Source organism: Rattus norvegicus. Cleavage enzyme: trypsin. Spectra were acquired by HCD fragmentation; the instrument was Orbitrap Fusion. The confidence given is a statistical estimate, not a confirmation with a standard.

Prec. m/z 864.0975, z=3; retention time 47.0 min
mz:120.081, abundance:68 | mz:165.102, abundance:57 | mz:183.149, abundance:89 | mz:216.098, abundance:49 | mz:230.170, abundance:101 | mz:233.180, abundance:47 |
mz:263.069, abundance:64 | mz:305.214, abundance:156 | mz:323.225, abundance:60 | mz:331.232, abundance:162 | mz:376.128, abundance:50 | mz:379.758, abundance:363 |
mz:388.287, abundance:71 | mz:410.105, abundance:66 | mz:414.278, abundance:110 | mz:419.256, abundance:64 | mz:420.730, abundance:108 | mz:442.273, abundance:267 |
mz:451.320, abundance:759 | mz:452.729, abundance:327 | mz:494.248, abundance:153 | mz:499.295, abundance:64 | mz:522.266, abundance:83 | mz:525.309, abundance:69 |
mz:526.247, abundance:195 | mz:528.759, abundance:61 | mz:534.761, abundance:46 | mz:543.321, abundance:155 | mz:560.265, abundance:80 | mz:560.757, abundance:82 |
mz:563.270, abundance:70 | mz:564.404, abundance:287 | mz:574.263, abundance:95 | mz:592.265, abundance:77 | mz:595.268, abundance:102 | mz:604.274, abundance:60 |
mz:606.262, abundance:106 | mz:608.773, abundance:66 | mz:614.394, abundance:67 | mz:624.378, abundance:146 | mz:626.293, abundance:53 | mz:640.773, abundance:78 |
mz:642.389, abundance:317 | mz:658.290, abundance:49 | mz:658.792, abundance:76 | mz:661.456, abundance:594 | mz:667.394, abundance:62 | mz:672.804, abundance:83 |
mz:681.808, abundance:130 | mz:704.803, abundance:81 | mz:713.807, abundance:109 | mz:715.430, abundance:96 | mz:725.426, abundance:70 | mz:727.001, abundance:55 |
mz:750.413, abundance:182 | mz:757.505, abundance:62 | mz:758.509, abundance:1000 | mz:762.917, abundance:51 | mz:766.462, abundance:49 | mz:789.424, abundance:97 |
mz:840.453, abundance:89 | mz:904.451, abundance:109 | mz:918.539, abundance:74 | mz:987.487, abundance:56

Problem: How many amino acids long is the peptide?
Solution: Its length is 16 residues.

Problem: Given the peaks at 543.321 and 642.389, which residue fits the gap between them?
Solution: The gap amounts to 99.068; the matching residue is valine (V) at residue mass 99.068.

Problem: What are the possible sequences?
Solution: [TMTpro]-HTVM[Oxidation]DM[Oxidation]C[Carbamidomethyl]SQVFC[Carbamidomethyl]PPLK[TMTpro] (very high, 99%)

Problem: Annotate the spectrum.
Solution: 120.08: Imm-F | 216.10: SQ internal | 263.07: M[Oxidation]D internal | 305.21: whole tag | 331.23: y_3^2+ | 376.13: C[Carbamidomethyl]SQ internal | 379.76: y_4^2+ | 410.11: M[Oxidation]DM[Oxidation] internal | 414.28: a_1 | 442.27: b_1 | 451.32: y_1 | 452.73: b_5^2+ | 525.31: b_2-H2O | 526.25: b_6^2+ | 543.32: b_2 | 564.40: y_2 | 606.26: b_7^2+ | 614.39: a_3 | 624.38: b_3-H2O | 640.77: b_8-H2O^2+ | 642.39: b_3 | 661.46: y_3 | 704.80: b_9-H2O^2+ | 713.81: b_9^2+ | 725.43: b_4-CH4SO | 758.51: y_4 | 789.42: b_4 | 840.45: b_5-CH4SO | 904.45: b_5 | 918.54: y_5 | 987.49: b_6-CH4SO

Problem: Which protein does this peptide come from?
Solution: SLIT-ROBO Rho GTPase activating protein 3 (Srgap3, A0A8I6GHT9), residues 316 to 331.

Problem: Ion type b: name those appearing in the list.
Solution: b1, b2, b3, b4, b5, b6, b7 and b9.

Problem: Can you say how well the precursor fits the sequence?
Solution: The mass error is -0.1 ppm, as the calculated m/z is 864.0976.